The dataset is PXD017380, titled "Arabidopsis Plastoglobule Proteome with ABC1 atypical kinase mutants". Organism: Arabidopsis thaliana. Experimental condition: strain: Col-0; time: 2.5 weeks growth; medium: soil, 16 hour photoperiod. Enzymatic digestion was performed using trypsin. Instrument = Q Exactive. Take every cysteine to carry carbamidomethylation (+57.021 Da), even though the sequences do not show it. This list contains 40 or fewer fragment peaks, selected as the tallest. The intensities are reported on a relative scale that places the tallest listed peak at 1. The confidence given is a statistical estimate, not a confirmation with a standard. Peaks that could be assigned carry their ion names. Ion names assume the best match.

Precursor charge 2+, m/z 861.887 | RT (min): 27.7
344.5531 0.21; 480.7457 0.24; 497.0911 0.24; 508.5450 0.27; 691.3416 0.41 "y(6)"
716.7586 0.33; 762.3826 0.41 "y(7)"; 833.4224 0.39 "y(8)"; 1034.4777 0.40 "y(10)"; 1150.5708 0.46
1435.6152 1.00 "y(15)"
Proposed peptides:
- TSVGGGDDSNAANADMIK - 0.90
Modified residues: none
Elemental formula: C67H111N21O30S
Theoretical neutral mass: 1721.7526 Da
Intensity explained: 60%
Bonds covered: 5 of 17
Order not shown by the fragments: T1-V3, G4-D8, S9-N10, N13-K18